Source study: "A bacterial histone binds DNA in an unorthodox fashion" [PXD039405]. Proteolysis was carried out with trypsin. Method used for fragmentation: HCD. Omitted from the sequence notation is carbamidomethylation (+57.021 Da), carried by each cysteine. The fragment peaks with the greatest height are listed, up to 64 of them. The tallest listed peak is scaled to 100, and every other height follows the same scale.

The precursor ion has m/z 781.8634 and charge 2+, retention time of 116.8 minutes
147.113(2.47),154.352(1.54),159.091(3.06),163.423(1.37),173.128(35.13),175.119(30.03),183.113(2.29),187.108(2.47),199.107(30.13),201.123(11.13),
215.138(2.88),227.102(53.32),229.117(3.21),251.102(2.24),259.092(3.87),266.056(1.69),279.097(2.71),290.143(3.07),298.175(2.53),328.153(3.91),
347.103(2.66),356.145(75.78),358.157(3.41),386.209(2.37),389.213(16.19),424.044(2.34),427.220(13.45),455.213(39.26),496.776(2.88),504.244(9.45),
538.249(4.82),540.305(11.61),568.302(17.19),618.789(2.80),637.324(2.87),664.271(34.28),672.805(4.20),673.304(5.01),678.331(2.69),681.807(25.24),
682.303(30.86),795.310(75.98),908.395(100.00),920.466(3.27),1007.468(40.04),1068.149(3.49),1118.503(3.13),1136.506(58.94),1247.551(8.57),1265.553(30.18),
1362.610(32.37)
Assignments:
| m/z | ion |
|---|---|
| 175.119 | y1 +R |
| 290.143 | y2 +D |
| 389.213 | y3 +V |
| 504.244 | y4 +D |
| 664.271 | y5 +C |
| 795.310 | y6 +M |
| 908.395 | y7 +L |
| 1007.468 | y8 +V |
| 1136.506 | y9 +E |
| 1265.553 | y10 +E |
| 1362.610 | y11 +P |
| 681.807 | y11++ |
| 201.123 | b2 +SL |
| 298.175 | b3 +P |
| 427.220 | b4 +E |
| 1118.503 | y9-H2O |
| 1247.551 | y10-H2O |
| 672.805 | y11-H2O++ |
| 183.113 | b2-H2O |
| 538.249 | b5-H2O |
| 637.324 | b6-H2O |
| 173.128 | a2 |
| 199.107 | internal PE-CO |
| 227.102 | internal PE |
| 229.117 | internal EV |
| 259.092 | internal EE |
| 356.145 | internal PEE |
| 455.213 | internal PEEV |
| 673.304 | y11-H2O++ M+1 |
| 682.303 | y11++ M+1 |
First choice: SLPEEVLMCDVDR, 0.99
Precursor mass error: +0.4 ppm; Matched intensity: 91%; Cleavages seen: 11 of 12; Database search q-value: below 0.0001; Protein match: Formiminoglutamase (B9G79_10855, A0A1Z3N989); Organism: Bdellovibrio bacteriovorus; Residues whose order the peaks leave open: S1-L2